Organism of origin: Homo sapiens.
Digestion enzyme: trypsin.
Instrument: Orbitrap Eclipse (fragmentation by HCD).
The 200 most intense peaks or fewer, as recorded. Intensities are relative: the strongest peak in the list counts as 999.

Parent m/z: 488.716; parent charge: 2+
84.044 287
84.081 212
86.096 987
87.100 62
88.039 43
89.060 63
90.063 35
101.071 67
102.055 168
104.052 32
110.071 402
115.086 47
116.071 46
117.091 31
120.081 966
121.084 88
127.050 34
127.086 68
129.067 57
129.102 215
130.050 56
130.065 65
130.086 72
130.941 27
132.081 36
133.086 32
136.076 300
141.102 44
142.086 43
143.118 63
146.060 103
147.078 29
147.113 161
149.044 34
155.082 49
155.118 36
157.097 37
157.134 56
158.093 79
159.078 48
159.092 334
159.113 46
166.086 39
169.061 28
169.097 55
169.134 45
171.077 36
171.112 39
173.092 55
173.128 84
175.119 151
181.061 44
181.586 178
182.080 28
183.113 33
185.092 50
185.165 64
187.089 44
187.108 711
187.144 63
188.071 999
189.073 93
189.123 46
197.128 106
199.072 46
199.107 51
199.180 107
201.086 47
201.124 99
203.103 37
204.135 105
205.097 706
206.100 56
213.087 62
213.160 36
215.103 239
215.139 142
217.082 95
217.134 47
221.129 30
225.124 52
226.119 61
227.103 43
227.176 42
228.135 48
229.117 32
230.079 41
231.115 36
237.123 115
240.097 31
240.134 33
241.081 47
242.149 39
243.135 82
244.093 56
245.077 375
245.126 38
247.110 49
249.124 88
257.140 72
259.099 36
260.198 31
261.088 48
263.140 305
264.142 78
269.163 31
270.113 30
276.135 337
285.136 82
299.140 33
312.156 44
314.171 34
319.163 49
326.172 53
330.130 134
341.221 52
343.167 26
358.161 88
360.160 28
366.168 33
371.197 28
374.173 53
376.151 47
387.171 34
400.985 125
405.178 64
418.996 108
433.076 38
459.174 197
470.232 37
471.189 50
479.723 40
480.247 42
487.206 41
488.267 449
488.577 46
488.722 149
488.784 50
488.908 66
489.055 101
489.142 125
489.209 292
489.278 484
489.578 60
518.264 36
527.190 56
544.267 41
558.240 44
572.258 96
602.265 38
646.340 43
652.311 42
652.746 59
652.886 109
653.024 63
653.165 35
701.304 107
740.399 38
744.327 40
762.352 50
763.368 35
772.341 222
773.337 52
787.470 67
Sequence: DVDEIEAW
Certainty: very strong
Calculated mass: 975.4185 Da
Bond coverage: 6 of 7
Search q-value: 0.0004
Protein match: Spectrin alpha chain, non-erythrocytic 1 (SPTAN1, Q13813)
Species: Homo sapiens
Assigned peaks: imm(E-H2O) at 84.044 | imm(L/I) at 86.096 | imm(L/I) M+1 at 87.100 | a1 at 88.039 | imm(E) at 102.055 | imm(W) at 159.092 | y1-H2O at 187.089 | a2 at 187.108 | y1 at 205.097 | y1 M+1 at 206.100 | b2 at 215.103 | y2 at 276.135 | IEA internal at 314.171 | b3 at 330.130 | DEI internal at 358.161 | y3-H2O at 387.171 | y3 at 405.178 | b4 at 459.174 | DEIE internal at 487.206 | precursor++ at 488.722 | y4 at 518.264 | b5 at 572.258 | b6 at 701.304 | y6-H2O at 744.327 | b7 at 772.341 | b7 M+1 at 773.337